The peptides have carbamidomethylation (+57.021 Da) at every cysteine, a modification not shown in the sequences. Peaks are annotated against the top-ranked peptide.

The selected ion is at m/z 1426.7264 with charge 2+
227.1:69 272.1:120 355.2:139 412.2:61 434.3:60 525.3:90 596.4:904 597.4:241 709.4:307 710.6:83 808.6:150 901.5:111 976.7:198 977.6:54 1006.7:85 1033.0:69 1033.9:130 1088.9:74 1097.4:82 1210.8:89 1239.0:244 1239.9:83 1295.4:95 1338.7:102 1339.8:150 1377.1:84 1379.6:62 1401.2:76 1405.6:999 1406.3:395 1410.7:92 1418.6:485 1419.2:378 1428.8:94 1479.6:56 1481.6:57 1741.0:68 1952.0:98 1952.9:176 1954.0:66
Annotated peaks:
272.1 y2
434.3 b4
596.4 y6
597.4 y6 isotope
709.4 y7
710.6 y7 isotope
808.6 y8
901.5 b8
976.7 y18++
1006.7 y10
1033.0 y19++
1097.4 y20++
1239.0 y23++
1295.4 y24++
1338.7 y13
1339.8 b25++
1377.1 y25++
1418.6 prec-NH3++
1952.0 y18
ID: [+43.0058]-GYLGPEQLPDCLKGCDVVVIPAGVPR
Reliability: 0.65

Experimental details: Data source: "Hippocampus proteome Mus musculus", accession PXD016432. The specimen is from Mus musculus. Enzyme used for proteolysis: trypsin. Fragmentation by HCD; spectra measured on Orbitrap Fusion ETD. Expect fragment mass errors of up to 0.5 m/z.